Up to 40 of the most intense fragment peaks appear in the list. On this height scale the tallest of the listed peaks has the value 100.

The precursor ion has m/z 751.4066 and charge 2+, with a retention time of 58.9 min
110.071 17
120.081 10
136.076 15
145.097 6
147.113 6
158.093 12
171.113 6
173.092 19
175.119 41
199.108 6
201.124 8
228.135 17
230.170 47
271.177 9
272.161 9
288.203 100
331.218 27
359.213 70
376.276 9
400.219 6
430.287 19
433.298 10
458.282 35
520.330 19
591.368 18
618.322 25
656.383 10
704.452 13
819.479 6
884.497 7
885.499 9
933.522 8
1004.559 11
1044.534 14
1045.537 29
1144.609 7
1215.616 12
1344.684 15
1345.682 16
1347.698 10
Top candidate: (tmt)-EVPTIDSQDIR - very high
Explained intensity: 58%
Bonds covered: 6 of 10
Protein: Transcription termination factor 5, mitochondrial (mTerf5, Q9VEB4)
Residues: 271-281
Taxon: Drosophila melanogaster
Measured neutral mass: 1500.799 Da
Ion assignments:
y1	175.12
y2	288.20
y5	618.32
y9	1044.53
b1	359.21
b2	458.28
b4	656.38
b6	884.50
y1-NH3	158.09
y2-NH3	271.18
a1	331.22
a2	430.29
internal PT-CO	171.11
internal PT	199.11
tag ion	230.17

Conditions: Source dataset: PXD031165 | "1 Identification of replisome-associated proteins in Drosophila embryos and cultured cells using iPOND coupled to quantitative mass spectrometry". Source organism: Drosophila melanogaster. Recorded for this sample: extract: iPOND streptavidin pull-down of EdU-labelled nascent chromatin; multiplexed conditions: EdU pulse and thymidine chase replicates. The enzyme used for digestion was trypsin. The spectra were recorded with HCD fragmentation.